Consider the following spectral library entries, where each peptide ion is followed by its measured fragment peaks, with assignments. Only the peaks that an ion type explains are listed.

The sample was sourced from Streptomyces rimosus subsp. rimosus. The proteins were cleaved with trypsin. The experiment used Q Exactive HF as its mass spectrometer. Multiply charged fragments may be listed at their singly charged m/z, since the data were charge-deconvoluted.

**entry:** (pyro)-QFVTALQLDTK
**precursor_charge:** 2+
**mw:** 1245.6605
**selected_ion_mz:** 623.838
86.097 100.0% "immonium L/I"
101.072 5.9% "immonium Q"
120.081 25.3% "immonium F"
129.103 9.7% "y1-H2O"
147.113 9.0% "y1"
157.134 9.2% "int(AL-CO)"
173.092 7.0% "int(TA)"
183.113 7.7% "int(VT-H2O)"
185.129 7.6% "int(AL)"
201.124 12.2% "int(VT)"
229.118 10.6% "int(LD)"
242.151 9.2% "int(LQ)"
248.161 9.0% "y2"
363.188 7.1% "y3"
441.214 19.0% "b4-H2O"
476.273 8.7% "y4"
512.252 5.9% "b5-H2O"
604.332 6.0% "y5"
717.416 14.5% "y6"
788.453 8.1% "y7"
889.500 7.5% "y8"
//
Assignment confidence: 99%